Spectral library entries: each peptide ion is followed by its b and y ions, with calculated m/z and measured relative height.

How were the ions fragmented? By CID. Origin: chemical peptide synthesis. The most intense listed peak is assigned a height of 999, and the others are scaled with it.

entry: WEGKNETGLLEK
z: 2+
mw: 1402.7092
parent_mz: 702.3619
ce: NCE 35
ions:
  - [276.155, 66, "y2"]
  - [316.129, 144, "b2"]
  - [373.151, 57, "b3"]
  - [389.239, 113, "y3"]
  - [395.221, 3, "y7++"]
  - [451.704, 3, "b8++"]
  - [501.246, 49, "b4"]
  - [502.324, 48, "y4"]
  - [508.246, 12, "b9++"]
  - [516.290, 29, "y9++"]
  - [544.801, 999, "y10++"]
  - [559.345, 143, "y5"]
  - [564.788, 12, "b10++"]
  - [609.322, 150, "y11++"]
  - [615.289, 107, "b5"]
  - [629.309, 25, "b11++"]
  - [660.393, 279, "y6"]
  - [744.331, 101, "b6"]
  - [789.435, 180, "y7"]
  - [845.379, 43, "b7"]
  - [902.400, 27, "b8"]
  - [903.478, 750, "y8"]
  - [1015.484, 127, "b9"]
  - [1031.573, 73, "y9"]
  - [1088.595, 774, "y10"]
  - [1128.568, 152, "b10"]
  - [1217.637, 55, "y11"]
  - [1257.611, 147, "b11"]

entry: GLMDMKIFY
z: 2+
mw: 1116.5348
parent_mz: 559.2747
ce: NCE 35
ions:
  - [171.113, 56, "b2"]
  - [182.081, 319, "y1"]
  - [302.153, 70, "b3"]
  - [329.150, 756, "y2"]
  - [351.188, 2, "y5++"]
  - [395.204, 8, "b7++"]
  - [417.180, 107, "b4"]
  - [442.234, 39, "y3"]
  - [468.738, 160, "b8++"]
  - [474.222, 754, "y7++"]
  - [530.764, 56, "y8++"]
  - [548.221, 130, "b5"]
  - [570.329, 162, "y4"]
  - [676.316, 78, "b6"]
  - [701.369, 179, "y5"]
  - [789.400, 879, "b7"]
  - [816.396, 466, "y6"]
  - [936.468, 999, "b8"]
  - [947.437, 434, "y7"]

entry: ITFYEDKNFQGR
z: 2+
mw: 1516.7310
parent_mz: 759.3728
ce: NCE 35
ions:
  - [215.139, 6, "b2"]
  - [232.140, 30, "y2"]
  - [360.199, 67, "y3"]
  - [362.207, 18, "b3"]
  - [375.206, 13, "y6++"]
  - [432.720, 36, "y7++"]
  - [449.221, 3, "b7++"]
  - [497.241, 102, "y8++"]
  - [506.243, 5, "b8++"]
  - [507.267, 186, "y4"]
  - [525.271, 32, "b4"]
  - [578.773, 163, "y9++"]
  - [621.310, 389, "y5"]
  - [643.806, 98, "b10++"]
  - [652.307, 999, "y10++"]
  - [654.313, 45, "b5"]
  - [672.317, 9, "b11++"]
  - [702.831, 639, "y11++"]
  - [749.405, 336, "y6"]
  - [769.340, 43, "b6"]
  - [864.432, 435, "y7"]
  - [897.435, 38, "b7"]
  - [993.475, 470, "y8"]
  - [1011.478, 44, "b8"]
  - [1156.538, 226, "y9"]
  - [1158.547, 76, "b9"]
  - [1286.605, 46, "b10"]
  - [1303.607, 132, "y10"]
  - [1343.627, 11, "b11"]
  - [1404.654, 7, "y11"]